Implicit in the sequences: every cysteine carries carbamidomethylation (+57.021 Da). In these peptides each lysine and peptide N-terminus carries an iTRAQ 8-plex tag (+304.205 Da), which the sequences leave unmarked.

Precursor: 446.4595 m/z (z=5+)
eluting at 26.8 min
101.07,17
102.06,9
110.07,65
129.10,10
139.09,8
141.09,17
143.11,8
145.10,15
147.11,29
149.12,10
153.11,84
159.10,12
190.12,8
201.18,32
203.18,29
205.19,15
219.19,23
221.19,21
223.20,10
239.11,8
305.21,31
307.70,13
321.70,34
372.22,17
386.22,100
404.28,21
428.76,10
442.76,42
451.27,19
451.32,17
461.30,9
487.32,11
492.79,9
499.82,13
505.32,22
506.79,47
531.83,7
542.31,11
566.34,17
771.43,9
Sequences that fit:
1. VTHELQAM[Oxidation]KDK (firm, 99%)
Modified residues: oxidation on M8
Mass error: -6.8 ppm
Matched intensity: 53%
Bonds covered: 10 of 10
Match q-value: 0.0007
Protein's organism: Capra hircus
Observed mass: 2227.261 Da
Peak assignments: immonium Q (101.07) | immonium E (102.06) | immonium H (110.07) | internal TH (239.11) | whole tag (305.21) | b3^2+ (321.70) | b4^2+ (386.22) | b1 (404.28) | b5^2+ (442.76) | y1 (451.32) | b2-H2O (487.32) | y3^2+ (499.82) | b2 (505.32) | b6^2+ (506.79) | b7^2+ (542.31) | y2 (566.34) | b4 (771.43)

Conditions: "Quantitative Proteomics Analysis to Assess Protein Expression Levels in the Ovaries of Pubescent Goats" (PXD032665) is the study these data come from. The sample was prepared from Capra hircus. Sample details: strain: Anhui white goat; material: ovary; itraq mix: prepubertal and pubertal ovaries. The enzyme used for digestion was trypsin. Spectra from Q Exactive HF.